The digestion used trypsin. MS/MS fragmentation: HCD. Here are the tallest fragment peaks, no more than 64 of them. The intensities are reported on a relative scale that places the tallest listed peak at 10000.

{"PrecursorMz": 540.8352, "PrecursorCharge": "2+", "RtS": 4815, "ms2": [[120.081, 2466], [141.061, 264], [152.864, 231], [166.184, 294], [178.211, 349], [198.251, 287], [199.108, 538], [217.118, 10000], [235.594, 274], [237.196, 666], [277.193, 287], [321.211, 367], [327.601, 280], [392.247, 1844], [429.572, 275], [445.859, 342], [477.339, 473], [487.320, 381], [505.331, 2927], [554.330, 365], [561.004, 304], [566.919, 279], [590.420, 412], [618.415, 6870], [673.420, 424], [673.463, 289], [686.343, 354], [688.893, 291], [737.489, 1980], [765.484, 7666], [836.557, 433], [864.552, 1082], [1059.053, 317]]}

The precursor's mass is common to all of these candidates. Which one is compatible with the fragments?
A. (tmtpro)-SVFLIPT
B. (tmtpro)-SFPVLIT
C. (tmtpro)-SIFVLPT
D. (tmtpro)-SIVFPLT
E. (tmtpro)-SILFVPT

(E)

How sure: 0.95
Fragment annotation: F immonium at 120.081, y2-H2O at 199.108, y2 at 217.118, b1 at 392.247, a2 at 477.339, b2-H2O at 487.320, b2 at 505.331, a3 at 590.420, b3 at 618.415, a4 at 737.489, b4 at 765.484, a5 at 836.557, b5 at 864.552